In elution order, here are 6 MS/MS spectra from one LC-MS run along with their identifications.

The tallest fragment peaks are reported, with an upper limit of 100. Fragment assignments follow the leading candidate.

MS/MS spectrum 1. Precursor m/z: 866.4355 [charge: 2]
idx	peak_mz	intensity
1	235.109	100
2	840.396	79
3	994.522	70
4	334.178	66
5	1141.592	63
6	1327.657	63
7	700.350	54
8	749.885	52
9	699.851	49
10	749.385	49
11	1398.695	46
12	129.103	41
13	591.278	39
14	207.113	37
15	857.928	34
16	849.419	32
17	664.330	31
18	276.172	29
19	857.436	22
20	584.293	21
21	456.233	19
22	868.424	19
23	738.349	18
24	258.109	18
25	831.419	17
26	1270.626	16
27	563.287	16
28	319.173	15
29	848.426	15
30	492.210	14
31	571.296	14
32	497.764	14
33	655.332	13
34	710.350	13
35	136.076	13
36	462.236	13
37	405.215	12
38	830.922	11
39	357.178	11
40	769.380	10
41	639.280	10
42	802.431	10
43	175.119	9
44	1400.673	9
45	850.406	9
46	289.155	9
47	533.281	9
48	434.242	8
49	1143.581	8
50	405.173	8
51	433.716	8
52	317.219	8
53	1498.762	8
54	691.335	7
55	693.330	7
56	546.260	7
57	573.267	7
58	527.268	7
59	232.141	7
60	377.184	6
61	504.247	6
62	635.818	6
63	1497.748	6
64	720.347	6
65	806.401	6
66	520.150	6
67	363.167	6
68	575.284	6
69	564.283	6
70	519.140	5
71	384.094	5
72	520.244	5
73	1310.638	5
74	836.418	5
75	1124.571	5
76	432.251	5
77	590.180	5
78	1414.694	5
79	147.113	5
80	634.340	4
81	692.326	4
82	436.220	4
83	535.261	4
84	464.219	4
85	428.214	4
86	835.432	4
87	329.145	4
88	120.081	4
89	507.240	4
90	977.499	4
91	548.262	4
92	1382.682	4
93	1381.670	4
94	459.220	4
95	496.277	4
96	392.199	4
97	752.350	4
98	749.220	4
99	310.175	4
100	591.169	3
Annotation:
y1 +R	175.119
y2 +G	232.141
y3 +S	319.173
y4 +H	456.233
y5 +A	527.268
y6 +G	584.293
y7 +A	655.332
y8 +N	769.380
y10 +KP	994.522
y10 2+	497.764
y11 +F	1141.592
y11 2+	571.296
y12 +E	1270.626
y12 2+	635.818
y13 +G	1327.657
y13 2+	664.330
y14 +A	1398.695
y14 2+	699.851
y15 +V	1497.748
y15 2+	749.385
y16 2+ +Y	830.922
b2 +AY	235.109
b3 +V	334.178
b4 +A	405.215
b5 +G	462.236
b6 +E	591.278
b7 +F	738.349
y8-NH3	752.350
y10-NH3	977.499
y11-NH3	1124.571
y13-NH3	1310.638
y14-NH3	1381.670
y14-NH3 2+	691.335
b6-H2O	573.267
b7-H2O	720.347
b8-H2O	848.426
b8-NH3	849.419
a2	207.113
a5	434.242
a6	563.287
a7	710.350
precursor-H2O 2+	857.436
precursor-NH3 2+	857.928
int. AGE	258.109
int. FK	276.172
int. VAGE	357.178
int. PNAGAH	548.262
Imm-F	120.081
Imm-Y	136.076
y14 2+ isotope	700.350
y15 2+ isotope	749.885
y16 2+ isotope	831.419
y14-NH3 isotope	1382.682
y15 isotope	1498.762
Peptide candidates: {"AYVAGEFKPNAGAHSGR": 0.99}
Monoisotopic mass: 1730.8489 Da
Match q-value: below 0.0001
From protein: Sulfite reductase, dissimilatory-type subunit alpha (dsvA, P45574)
Residues: 253-269

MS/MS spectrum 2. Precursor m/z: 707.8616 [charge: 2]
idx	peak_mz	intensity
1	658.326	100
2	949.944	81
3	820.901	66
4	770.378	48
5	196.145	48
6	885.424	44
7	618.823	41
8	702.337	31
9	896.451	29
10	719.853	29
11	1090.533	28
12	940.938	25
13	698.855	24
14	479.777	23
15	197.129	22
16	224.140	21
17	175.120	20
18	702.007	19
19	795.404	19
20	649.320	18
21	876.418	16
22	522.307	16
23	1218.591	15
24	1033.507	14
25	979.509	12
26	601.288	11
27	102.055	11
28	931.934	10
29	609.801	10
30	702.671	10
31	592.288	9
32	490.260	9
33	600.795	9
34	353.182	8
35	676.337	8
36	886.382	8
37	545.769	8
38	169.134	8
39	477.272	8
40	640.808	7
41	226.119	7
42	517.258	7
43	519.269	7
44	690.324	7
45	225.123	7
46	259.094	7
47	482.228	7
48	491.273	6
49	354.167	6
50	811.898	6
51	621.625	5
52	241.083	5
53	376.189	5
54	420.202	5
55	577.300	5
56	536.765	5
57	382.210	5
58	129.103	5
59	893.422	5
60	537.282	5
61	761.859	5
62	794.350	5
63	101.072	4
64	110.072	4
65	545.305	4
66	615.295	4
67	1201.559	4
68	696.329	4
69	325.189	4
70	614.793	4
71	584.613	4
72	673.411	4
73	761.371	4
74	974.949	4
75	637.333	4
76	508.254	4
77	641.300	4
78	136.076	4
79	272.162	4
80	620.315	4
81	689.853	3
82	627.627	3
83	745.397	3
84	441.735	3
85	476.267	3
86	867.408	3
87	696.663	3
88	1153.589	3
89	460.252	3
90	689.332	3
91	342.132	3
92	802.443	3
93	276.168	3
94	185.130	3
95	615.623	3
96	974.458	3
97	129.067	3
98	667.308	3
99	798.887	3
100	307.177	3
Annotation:
y1 +R	175.120
y2 +T	276.168
y4 +FV	522.307
y5 +D	637.333
y7 +SA	795.404
y8 +T	896.451
y9 +H	1033.507
y9 2+	517.258
y10 +G	1090.533
y10 2+	545.769
y11 +Q	1218.591
y11 2+	609.801
y12 2+ +P	658.326
b2 +VP	197.129
b3 +Q	325.189
b4 +G	382.210
b5 +H	519.269
b6 +T	620.315
b9 +SAD	893.422
y9-H2O 2+	508.254
y10-H2O 2+	536.765
y11-NH3	1201.559
y11-H2O 2+	600.795
y11-NH3 2+	601.288
y12-H2O 2+	649.320
b3-H2O	307.177
b7-NH3	690.324
a2	169.134
a5	491.273
precursor-H2O 2+	698.855
int. PQGH	420.202
Imm-Q	101.072
Imm-H	110.072
Peptide candidates: {"VPQGHTSADFVTR": 0.99}
Monoisotopic mass: 1413.7001 Da
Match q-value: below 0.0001
From protein: LL-diaminopimelate aminotransferase (dapL, Q72BI1)
Residues: 332-344

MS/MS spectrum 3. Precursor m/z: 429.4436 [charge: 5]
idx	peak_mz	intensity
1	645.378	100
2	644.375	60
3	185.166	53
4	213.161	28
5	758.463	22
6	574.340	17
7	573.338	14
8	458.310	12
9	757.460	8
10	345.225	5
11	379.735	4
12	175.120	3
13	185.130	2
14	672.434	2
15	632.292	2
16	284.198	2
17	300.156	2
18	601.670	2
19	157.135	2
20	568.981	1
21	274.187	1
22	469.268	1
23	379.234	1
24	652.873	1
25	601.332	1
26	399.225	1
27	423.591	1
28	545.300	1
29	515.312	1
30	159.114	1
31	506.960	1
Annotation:
y1 +R	175.120
y11 2+	652.873
y12 3+ +T	469.268
y13 3+ +L	506.960
y14 3+ +D	545.300
y15 3+ +A	568.981
y16 3+ +P	601.332
b2 +VL	213.161
a2	185.166
int. ADL	300.156
y16 3+ isotope	601.670
Peptide candidates: {"VLEPADLTWKRPAHGISPR": 0.90}
Monoisotopic mass: 2142.1698 Da
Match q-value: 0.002
From protein: NeuB family protein (DVU_0349, Q72F65)
Residues: 308-326
Likely also present: VLADLAVR, charge 2, m/z 428.77; its peaks: y2 274.187, b3 284.198, y3 345.225, b4 399.225, y4 458.310, y5 573.338, y6 644.375, y7 757.460

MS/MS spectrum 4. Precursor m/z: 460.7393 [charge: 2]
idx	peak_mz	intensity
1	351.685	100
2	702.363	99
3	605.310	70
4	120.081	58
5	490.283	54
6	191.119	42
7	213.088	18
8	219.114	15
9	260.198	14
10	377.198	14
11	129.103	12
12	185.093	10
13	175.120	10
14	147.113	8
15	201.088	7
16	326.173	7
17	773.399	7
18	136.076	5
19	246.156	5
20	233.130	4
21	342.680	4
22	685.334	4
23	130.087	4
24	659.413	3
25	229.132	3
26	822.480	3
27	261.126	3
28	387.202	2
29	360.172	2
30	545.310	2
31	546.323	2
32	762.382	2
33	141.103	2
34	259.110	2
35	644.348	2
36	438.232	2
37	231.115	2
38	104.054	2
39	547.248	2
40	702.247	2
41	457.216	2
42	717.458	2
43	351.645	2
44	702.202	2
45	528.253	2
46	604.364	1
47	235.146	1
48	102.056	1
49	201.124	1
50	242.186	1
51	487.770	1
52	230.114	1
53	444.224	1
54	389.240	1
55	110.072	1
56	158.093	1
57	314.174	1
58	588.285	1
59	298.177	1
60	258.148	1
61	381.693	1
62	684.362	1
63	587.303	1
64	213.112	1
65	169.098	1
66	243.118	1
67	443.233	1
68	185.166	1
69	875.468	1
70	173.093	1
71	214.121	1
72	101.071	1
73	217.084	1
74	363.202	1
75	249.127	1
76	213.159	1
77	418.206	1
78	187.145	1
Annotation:
y1 +R	175.120
y2 +A	246.156
y3 +M	377.198
y4 +L	490.283
y5 +D	605.310
y6 +P	702.363
y6 2+	351.685
y7 +A	773.399
y7 2+	387.202
b2 +FA	219.114
y1-NH3	158.093
y2-NH3	229.132
y3-NH3	360.172
y5-H2O	587.303
y5-NH3	588.285
y6-NH3	685.334
y6-H2O 2+	342.680
a2	191.119
int. AP-CO	141.103
int. AP	169.098
int. PD-CO	185.093
int. PD	213.088
int. PDL	326.173
int. PDLM	457.216
int. PDLMA	528.253
Imm-M	104.054
Imm-F	120.081
Peptide candidates: {"FAPDLMAR": 0.99}
Monoisotopic mass: 919.4586 Da
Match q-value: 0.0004
From protein: glycogen phosphorylase (DVU_2349, Q729K1)
Residues: 324-331

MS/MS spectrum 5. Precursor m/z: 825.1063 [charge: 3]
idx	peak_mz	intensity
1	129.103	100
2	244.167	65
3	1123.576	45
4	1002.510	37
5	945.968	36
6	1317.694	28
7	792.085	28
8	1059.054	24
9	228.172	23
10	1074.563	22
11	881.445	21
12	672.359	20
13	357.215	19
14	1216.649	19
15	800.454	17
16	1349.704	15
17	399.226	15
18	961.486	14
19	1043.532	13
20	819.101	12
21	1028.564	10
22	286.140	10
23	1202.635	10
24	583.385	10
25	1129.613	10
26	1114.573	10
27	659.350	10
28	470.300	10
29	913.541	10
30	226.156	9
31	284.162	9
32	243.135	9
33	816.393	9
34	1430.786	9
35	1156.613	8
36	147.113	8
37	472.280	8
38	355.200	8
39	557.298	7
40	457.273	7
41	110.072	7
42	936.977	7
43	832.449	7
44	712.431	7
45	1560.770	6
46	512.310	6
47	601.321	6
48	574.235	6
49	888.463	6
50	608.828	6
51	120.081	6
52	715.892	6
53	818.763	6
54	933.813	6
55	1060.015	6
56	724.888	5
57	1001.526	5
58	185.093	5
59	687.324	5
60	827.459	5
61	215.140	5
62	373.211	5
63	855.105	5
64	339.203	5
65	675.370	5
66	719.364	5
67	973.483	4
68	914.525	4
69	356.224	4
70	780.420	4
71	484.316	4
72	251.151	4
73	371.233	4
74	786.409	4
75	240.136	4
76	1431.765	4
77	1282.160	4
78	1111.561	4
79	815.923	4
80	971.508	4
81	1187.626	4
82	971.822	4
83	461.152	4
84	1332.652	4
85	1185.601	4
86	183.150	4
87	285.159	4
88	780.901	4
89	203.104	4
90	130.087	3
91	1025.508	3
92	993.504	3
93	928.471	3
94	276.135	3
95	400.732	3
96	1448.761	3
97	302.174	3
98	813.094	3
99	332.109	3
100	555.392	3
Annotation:
y1 +K	147.113
y2 +P	244.167
y3 +E	373.211
y4 +V	472.280
y5 +E	601.321
y6 +A	672.359
y7 +K	800.454
y7 2+	400.732
y8 +I	913.541
y8 2+	457.273
y9 +D	1028.564
y10 +T	1129.613
y11 +S	1216.649
y11 2+	608.828
y12 +T	1317.694
y12 2+	659.350
y13 +I	1430.786
y13 2+	715.892
y14 2+ +E	780.420
y16 2+ +DS	881.445
y17 2+ +E	945.968
y18 2+ +L	1002.510
y19 2+ +L	1059.054
y20 2+ +E	1123.576
y21 2+ +K	1187.626
y21 3+	792.085
b2 +VK	228.172
b3 +E	357.215
b4 +L	470.300
b5 +L	583.385
b6 +E	712.431
b7 +D	827.459
b9 +SE	1043.532
b10 +I	1156.613
b14	1560.770
b18 2+	1001.526
y1-H2O	129.103
y1-NH3	130.087
y2-H2O	226.156
y3-H2O	355.200
y18-H2O 2+	993.504
y20-H2O 2+	1114.573
b3-H2O	339.203
b9-H2O	1025.508
a5	555.392
precursor-H2O 3+	819.101
int. IT	215.140
int. EL	243.135
int. EDS	332.109
int. KEL	371.233
int. EDSE	461.152
int. KELL	484.316
Peptide candidates: {"VKELLEDSEITSTDIKAEVEPK": 0.99}
Monoisotopic mass: 2472.2847 Da
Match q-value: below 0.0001
From protein: F420-non-reducing hydrogenase subunit alpha (vhuA, Q6LWL5)
Residues: 341-362
Likely also present: TTVFQLEIEEEGKK, charge 2, m/z 825.94; its peaks: b2 203.104, b3 302.174, y6 719.364, y7 832.449, y8 961.486, y10 1202.635, y11 1349.704

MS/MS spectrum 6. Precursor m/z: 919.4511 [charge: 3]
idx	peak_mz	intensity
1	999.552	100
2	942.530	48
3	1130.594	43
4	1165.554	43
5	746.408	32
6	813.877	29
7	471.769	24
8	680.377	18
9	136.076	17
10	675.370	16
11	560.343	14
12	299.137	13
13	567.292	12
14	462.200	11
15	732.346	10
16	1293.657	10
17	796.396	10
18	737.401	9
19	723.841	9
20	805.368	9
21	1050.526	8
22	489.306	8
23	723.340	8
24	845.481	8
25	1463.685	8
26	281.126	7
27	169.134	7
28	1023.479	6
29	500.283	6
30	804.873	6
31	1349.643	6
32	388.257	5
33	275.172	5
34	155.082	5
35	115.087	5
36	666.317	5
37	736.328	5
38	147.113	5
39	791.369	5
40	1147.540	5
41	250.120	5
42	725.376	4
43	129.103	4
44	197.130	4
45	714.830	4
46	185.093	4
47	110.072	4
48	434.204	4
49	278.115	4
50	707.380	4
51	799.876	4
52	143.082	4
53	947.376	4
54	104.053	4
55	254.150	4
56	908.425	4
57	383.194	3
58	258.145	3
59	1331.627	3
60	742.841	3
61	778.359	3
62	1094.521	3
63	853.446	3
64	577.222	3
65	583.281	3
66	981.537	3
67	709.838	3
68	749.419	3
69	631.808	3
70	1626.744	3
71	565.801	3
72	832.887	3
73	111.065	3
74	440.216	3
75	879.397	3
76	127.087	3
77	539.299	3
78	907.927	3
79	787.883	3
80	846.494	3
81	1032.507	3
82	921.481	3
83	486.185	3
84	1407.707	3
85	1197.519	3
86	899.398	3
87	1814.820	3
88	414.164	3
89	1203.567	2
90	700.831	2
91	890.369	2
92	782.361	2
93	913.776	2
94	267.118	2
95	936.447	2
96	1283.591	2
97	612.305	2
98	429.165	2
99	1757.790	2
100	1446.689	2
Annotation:
y1 +K	147.113
y2 +Q	275.172
y3 +L	388.257
y4 +T	489.306
y5 +A	560.343
y6 +D	675.370
y7 +A	746.408
y8 +V	845.481
y9 +P	942.530
y9 2+	471.769
y10 +G	999.552
y10 2+	500.283
y11 +M	1130.594
y11 2+	565.801
y12 +Y	1293.657
y13 +N	1407.707
y15 2+ +PS	796.396
b2 +AA	143.082
b6	567.292
b7 +I	680.377
b8 +G	737.401
b10 +PS	921.481
b11 +E	1050.526
b12 +D	1165.554
b12 2+	583.281
b13 2+ +P	631.808
b14 +S	1349.643
b15 +N	1463.685
b15 2+	732.346
b16 +Y	1626.744
b16 2+	813.877
b17 +M	1757.790
b17 2+	879.397
b18 +G	1814.820
y1-H2O	129.103
y2-NH3	258.145
y10-H2O	981.537
y15-NH3 2+	787.883
b4-H2O	299.137
b11-H2O	1032.507
b12-H2O	1147.540
b14-H2O	1331.627
b14-H2O 2+	666.317
b15-H2O 2+	723.340
b16-H2O 2+	804.873
b16-NH3 2+	805.368
b18-NH3 2+	899.398
a2	115.087
a6	539.299
precursor-NH3 3+	913.776
int. GP-CO	127.087
int. GP	155.082
int. PV-CO	169.134
int. PS	185.093
int. PV	197.130
int. NY-CO	250.120
int. GPV	254.150
int. NY	278.115
int. PVAD	383.194
int. DPSN	414.164
int. PSED	429.165
int. PSNY	462.200
Imm-M	104.053
Imm-H	110.072
Imm-Y	136.076
b15-H2O 2+ isotope	723.841
Peptide candidates: {"AASSIHIGPSEDPSNYMGPVADATLQK": 0.99}
Monoisotopic mass: 2755.3123 Da
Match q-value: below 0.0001
From protein: L-glutamate gamma-semialdehyde dehydrogenase (putA, Q725V6)
Residues: 818-844

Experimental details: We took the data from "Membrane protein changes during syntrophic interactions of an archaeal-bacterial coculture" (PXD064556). Organisms in this study: Nitratidesulfovibrio vulgaris str. Hildenborough and Methanococcus maripaludis S2. Experimental condition: material: whole cells; medium: CCMA medium, anaerobic, 37 °C; time: stationary phase. Protein digestion was performed with trypsin. Which instrument and fragmentation? Orbitrap Exploris 480 and HCD.